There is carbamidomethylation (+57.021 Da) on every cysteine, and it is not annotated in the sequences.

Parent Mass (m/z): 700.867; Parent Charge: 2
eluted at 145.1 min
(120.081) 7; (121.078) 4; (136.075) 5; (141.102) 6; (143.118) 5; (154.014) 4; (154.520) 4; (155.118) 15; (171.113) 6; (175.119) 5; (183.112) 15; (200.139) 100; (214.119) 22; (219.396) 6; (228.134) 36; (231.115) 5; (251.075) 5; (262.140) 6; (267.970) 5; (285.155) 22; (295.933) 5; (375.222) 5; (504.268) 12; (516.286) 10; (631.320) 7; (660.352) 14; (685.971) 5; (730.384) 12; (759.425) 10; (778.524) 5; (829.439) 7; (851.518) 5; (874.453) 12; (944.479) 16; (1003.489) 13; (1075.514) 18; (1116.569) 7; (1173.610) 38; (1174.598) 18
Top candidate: NIGLEDVGVELDK (99%)
Theoretical neutral mass: 1399.7195 Da | Share of listed intensity explained: 57% | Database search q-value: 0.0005 | Species: Physcomitrium patens | Order not fixed by the main ion series: N1-I2, G8-V9, D12-K13
Peak assignments:
- 262.140: y2
- 375.222: y3
- 504.268: y4
- 660.352: y6
- 759.425: y7
- 874.453: y8
- 1003.489: y9
- 1116.569: y10
- 1173.610: y11
- 228.134: b2
- 285.155: b3
- 200.139: a2
- 143.118: internal-IG-CO
- 171.113: internal-IG
Likely also present: GGVIMDVVDAAQAR/2 at m/z 701.36, with y1 175.119, b3 214.119, y5 516.286, y7 730.384, y9 944.479, y10 1075.514

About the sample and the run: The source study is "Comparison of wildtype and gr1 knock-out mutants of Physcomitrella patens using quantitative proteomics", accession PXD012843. Sampled organism(s): Physcomitrium patens. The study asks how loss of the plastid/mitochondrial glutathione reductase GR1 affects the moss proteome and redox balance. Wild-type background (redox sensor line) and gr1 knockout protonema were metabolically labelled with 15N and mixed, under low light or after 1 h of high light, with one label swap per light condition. Sample conditions: material: protonema; treatment: high light; time: 1 h; mixed genotypes: wild type background (plastid roGFP2 sensor line) and gr1 knockout. Protease used: trypsin. Acquisition: HCD on Q Exactive.